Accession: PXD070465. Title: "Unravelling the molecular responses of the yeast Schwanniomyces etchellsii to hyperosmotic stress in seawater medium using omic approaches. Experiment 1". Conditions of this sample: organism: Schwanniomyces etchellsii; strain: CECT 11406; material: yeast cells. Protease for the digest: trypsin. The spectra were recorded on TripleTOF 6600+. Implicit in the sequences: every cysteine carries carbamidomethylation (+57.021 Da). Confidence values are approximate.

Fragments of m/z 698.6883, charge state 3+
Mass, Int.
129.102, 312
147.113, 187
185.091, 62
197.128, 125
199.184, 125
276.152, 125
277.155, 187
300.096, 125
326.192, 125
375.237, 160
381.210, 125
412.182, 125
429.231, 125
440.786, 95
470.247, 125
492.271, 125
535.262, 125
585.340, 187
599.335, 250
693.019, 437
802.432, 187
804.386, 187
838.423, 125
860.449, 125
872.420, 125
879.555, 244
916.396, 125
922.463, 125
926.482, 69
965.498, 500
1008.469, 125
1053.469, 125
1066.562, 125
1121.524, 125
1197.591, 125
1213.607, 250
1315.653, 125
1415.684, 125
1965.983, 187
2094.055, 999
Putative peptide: KDNALHTTFTYENAIVEK
Assignment confidence: 0.90
Bonds covered: 8 of 17
Observed mass: 2093.043 Da
Fragment assignments: 129.102 y1-H2O, 147.113 y1, 276.152 y2, 412.182 b4-NH3, 693.019 parent-NH3+++, 802.432 y7, 860.449 y15-NH3++, 965.498 y8, 1066.562 y9, 1213.607 y10, 1415.684 y12, 1965.983 y17, 2094.055 parent